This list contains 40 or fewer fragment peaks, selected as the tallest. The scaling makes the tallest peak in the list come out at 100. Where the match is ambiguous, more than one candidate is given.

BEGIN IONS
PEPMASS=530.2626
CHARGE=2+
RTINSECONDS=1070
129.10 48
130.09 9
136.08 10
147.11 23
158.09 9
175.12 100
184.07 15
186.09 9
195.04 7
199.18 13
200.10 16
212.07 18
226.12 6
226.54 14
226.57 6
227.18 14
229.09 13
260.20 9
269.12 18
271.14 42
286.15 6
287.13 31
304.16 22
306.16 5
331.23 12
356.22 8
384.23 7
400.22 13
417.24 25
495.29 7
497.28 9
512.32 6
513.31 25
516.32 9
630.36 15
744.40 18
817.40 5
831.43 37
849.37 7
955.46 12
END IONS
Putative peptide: NNSNNVIER (99%)
Modifications: none
Molecular formula: C41H70N16O17
Calculated mass: 1058.5105 Da
Cleavages seen: 7 of 8
Protein: DNA gyrase subunit A (gyrA, H9UC65)
Location: 20-28
Protein's organism: Fervidobacterium pennivorans
Measured neutral mass: 1058.511 Da
Specificity: one end was not made by the enzyme
Residues the ladder does not order: none
Identified fragments: 158.09: y1-NH3; 175.12: y1; 212.07: b2-NH3; 229.09: b2; 286.15: y2-H2O; 287.13: y2-NH3; 304.16: y2; 400.22: y3-NH3; 417.24: y3; 516.32: y4; 630.36: y5; 744.40: y6; 831.43: y7

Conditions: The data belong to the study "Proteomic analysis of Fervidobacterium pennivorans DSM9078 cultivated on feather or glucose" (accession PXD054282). Species of origin: Fervidobacterium pennivorans DSM 9078. The sample: strain: DSM 9078; genome: CP003260. The enzyme used for digestion was trypsin. Spectrometer: Orbitrap Exploris 480.